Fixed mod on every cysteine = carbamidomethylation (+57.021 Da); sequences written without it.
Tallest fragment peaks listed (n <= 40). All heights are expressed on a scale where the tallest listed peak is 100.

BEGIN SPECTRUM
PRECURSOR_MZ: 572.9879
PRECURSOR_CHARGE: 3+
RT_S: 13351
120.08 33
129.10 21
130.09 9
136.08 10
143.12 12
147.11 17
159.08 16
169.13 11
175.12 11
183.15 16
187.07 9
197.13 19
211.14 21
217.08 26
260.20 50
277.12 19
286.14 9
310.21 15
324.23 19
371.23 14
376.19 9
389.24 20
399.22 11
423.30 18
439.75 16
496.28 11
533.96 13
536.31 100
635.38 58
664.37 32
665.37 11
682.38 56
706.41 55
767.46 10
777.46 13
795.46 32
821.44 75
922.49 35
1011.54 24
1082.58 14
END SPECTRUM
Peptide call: VPLLN(deam)GSLTDAVFELK
How sure: probable
Next best: none found
Elemental formula: C79H129N17O25 | Precursor mass error: +4.3 ppm | Share of listed intensity explained: 92% | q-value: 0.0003 | Residues whose order the peaks leave open: V1-P2, N5-S7
Labelled peaks: 120.08 is imm F | 129.10 is y1-H2O+ | 130.09 is y1-NH3+ | 147.11 is y1+ | 159.08 is int(DA-CO) | 169.13 is a2+ | 183.15 is int(PL-CO) | 187.07 is int(DA) | 197.13 is b2+ | 211.14 is int(PL) | 217.08 is int(TD) | 260.20 is y2+ | 277.12 is int(FE) | 286.14 is int(LN(deam)G) | 310.21 is b3+ | 324.23 is int(PLL) | 371.23 is y3-H2O+ | 376.19 is int(VFE) | 389.24 is y3+ | 399.22 is int(LLN(deam)G) | 423.30 is b4+ | 496.28 is int(PLLN(deam)G) | 536.31 is y4+ | 635.38 is y5+ | 664.37 is b7-H2O+ | 682.38 is b7+ | 706.41 is y6+ | 767.46 is a8+ | 777.46 is b8-H2O+ | 795.46 is b8+ | 821.44 is y7+ | 922.49 is y8+ | 1011.54 is b10+ | 1082.58 is b11+

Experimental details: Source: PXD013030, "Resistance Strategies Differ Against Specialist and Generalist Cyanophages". Digested with trypsin. Precursors were fragmented using HCD; instrument: Q Exactive.